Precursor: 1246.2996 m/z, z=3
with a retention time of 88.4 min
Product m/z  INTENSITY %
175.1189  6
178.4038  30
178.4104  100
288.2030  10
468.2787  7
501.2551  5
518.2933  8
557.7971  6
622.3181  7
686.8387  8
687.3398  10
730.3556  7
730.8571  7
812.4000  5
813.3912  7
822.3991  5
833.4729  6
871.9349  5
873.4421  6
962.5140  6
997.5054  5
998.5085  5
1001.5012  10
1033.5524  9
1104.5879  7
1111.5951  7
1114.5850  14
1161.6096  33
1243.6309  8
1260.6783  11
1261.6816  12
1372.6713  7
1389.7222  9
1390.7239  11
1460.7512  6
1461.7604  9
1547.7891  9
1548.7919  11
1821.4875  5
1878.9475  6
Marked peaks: 175.1189 = y1, 288.2030 = y2, 518.2933 = y4, 833.4729 = y7, 962.5140 = y8, 1033.5524 = y9, 1104.5879 = y10, 1161.6096 = y11, 1260.6783 = y12, 1389.7222 = y13, 1460.7512 = y14, 1547.7891 = y15, 468.2787 = b1, 873.4421 = b4, 1001.5012 = b5, 1114.5850 = b6, 1243.6309 = b7, 1372.6713 = b8, 1261.6816 = y12 M+1, 1390.7239 = y13 M+1, 1461.7604 = y14 M+1, 1548.7919 = y15 M+1
Best match: [+304.2071]-YW[+3.9949]SQQIEESTTVVTTQSAEVGAAETTLTELR
How sure: very likely, 85%
Next best: -
Modifications: a TMTpro tag on the N-terminus and oxidation to kynurenine on W2
Elemental formula: C154[13C]7H259N39[15N]2O60
Explained intensity: 48%
Cleavages seen: 18 of 30
Species: Homo sapiens
Residues the ladder does not order: W2-Q4, S9-Q16, T25-L27, T28-E29

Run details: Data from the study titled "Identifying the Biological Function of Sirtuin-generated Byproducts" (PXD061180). The biological material was derived from Homo sapiens. Protein cleavage by trypsin. Peptides were fragmented with HCD and the spectra were recorded on Orbitrap Fusion Lumos.